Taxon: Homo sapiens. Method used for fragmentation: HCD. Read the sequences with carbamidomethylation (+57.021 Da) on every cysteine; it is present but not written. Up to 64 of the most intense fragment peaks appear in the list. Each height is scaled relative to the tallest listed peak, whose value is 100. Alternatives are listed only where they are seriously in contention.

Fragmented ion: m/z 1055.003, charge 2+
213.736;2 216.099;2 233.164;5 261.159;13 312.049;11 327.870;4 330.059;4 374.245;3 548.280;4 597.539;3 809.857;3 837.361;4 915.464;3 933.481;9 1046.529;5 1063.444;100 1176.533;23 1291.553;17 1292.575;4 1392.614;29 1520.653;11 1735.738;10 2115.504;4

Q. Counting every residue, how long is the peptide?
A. Peptide length = 18 residues.

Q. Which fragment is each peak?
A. int(SQ) 216.099 | a2 233.164 | b2 261.159 | b3 374.245 | y5 548.280 | y7 837.361 | b8-H2O 915.464 | b8 933.481 | y9 1063.444 | y10 1176.533 | y11 1291.553 | y12 1392.614 | y13 1520.653 | y15 1735.738

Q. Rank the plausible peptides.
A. FLLSQQTDLPECEQSSAR
ID confidence: 0.99

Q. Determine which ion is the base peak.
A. m/z 1063.444 is y9: the last 9 residues (PECEQSSAR), charge 1+.

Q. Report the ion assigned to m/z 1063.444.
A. The signal at m/z 1063.444 corresponds to y9, namely the last 9 residues (PECEQSSAR), charge 1+.

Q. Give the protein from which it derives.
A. Ribosome quality control complex subunit TCF25 (TCF25, Q9BQ70), residues 427 to 444.